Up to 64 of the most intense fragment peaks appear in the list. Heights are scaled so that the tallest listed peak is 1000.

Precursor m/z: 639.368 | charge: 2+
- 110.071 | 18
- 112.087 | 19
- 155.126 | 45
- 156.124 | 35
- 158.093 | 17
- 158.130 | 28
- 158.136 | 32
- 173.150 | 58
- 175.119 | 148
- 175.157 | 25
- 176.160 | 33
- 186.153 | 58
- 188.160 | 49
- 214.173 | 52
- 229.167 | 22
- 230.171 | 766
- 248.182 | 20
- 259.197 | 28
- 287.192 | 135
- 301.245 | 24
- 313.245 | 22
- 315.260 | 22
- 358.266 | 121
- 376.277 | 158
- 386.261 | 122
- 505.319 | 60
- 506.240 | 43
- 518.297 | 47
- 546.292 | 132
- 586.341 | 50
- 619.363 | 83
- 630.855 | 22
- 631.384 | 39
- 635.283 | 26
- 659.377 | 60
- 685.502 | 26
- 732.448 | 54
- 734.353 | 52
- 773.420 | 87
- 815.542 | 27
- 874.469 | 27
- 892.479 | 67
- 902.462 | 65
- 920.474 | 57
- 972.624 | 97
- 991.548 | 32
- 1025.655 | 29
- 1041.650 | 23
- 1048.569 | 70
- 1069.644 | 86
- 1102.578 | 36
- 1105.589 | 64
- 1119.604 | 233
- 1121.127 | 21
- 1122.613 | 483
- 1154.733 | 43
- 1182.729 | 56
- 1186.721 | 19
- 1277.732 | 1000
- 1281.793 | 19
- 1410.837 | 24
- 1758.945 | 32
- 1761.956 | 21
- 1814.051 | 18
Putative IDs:
* (+229.16)-GVC(+57.02)LNEK(+229.16), 0.99
Mods: a TMT 6/10/11-plex tag on the N-terminus, carbamidomethylation on C3 and a TMT 6/10/11-plex tag on K7
Theoretical neutral mass: 1276.7215 Da
Explained intensity: 57%
Cleavages seen: 6 of 6
Precursor neutral mass: 1276.721 Da
Fragment ions:
* 230.171 = whole tag
* 259.197 = a1
* 287.192 = b1
* 358.266 = a2
* 376.277 = y1
* 386.261 = b2
* 505.319 = y2
* 518.297 = a3
* 546.292 = b3
* 619.363 = y3
* 630.855 = precursor-17^2
* 631.384 = a4
* 659.377 = b4
* 732.448 = y4
* 773.420 = b5
* 874.469 = y5-18
* 892.479 = y5
* 902.462 = b6
* 991.548 = y6
* 1277.732 = precursor

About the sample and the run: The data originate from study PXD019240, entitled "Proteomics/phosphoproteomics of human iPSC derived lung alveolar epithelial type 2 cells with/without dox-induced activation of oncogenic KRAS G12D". The sample was prepared from Homo sapiens. The sample: strain: iPSC line with NKX2-1 GFP and SFTPC tdTomato reporters; material: iPSC-derived alveolar epithelial type 2 cells; genotype: doxycycline-inducible KRAS G12D in AAVS1; extract: whole proteome; tmt mix: doxycycline vs vehicle. The digestion used trypsin. MS used: Q Exactive HF-X. Charge deconvolution was applied to those fragments whose charge was readable.